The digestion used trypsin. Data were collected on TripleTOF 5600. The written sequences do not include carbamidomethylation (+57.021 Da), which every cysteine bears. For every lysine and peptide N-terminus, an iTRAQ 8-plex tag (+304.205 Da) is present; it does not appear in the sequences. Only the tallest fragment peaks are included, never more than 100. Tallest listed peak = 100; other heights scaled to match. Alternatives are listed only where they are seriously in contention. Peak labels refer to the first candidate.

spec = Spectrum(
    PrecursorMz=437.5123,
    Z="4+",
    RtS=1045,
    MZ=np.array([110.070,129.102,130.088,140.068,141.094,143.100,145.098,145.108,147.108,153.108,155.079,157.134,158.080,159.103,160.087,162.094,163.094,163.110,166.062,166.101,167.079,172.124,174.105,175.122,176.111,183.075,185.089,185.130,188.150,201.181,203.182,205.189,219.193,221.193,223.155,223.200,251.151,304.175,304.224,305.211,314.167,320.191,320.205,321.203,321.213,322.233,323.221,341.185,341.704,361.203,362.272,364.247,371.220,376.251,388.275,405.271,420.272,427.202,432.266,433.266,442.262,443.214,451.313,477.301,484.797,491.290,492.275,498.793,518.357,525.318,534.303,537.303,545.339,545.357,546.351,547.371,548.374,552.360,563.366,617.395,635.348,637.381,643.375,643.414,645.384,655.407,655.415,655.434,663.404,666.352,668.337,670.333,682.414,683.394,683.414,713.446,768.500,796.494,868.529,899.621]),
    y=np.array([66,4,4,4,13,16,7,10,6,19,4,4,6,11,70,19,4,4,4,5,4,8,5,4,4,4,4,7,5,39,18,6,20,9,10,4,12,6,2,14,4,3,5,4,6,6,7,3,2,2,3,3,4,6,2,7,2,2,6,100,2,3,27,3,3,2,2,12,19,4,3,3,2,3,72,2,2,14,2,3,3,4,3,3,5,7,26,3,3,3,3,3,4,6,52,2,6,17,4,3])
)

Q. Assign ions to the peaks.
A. y(1) = 451.313; y(2) = 552.360; b(1) = 433.266; b(2) = 546.351; b(3) = 683.414; b(4) = 796.494; b(6)^2 = 498.793; b(7)^2 = 534.303; y(3)-NH3 = 663.404; a(1) = 405.271; a(2) = 518.357; a(3) = 655.415; a(4) = 768.500; internal LAE = 314.167; imm(H) = 110.070; whole tag = 305.211

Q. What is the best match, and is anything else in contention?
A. QLHLAEAQTK
Confidence: 99%